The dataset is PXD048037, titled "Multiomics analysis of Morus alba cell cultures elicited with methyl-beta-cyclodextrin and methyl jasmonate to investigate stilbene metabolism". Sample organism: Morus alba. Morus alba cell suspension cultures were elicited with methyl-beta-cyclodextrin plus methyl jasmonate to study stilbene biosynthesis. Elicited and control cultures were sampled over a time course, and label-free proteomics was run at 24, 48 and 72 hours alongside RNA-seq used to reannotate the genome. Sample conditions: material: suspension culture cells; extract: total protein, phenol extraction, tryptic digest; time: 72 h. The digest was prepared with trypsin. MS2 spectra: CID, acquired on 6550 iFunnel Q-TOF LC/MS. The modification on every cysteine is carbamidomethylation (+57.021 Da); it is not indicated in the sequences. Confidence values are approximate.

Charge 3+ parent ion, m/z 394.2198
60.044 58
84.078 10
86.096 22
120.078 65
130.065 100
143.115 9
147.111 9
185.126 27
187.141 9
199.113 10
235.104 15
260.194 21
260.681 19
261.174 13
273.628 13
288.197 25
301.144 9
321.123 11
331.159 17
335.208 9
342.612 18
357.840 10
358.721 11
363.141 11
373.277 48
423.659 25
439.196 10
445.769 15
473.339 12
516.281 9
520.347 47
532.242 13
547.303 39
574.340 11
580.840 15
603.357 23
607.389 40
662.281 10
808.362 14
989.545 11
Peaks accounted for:
- a1, 60.044
- immonium L/I, 86.096
- immonium F, 120.078
- y1, 147.111
- y3 2+, 187.141
- y2, 260.194
- y4 2+, 260.681
- y3, 373.277
- y4, 520.347
- y9 2+, 547.303
- y5, 607.389
- b7, 808.362
Sequence: SGKDWSFILK, 98%
PTMs: none | Calculated mass: 1179.6288 Da | Error: +7.4 ppm | Explained intensity: 45% | Protein match: Aspartate aminotransferase (L484_014455, W9QJN2) | Position in protein: 416-425 | Order not fixed by the main ion series: G2-W5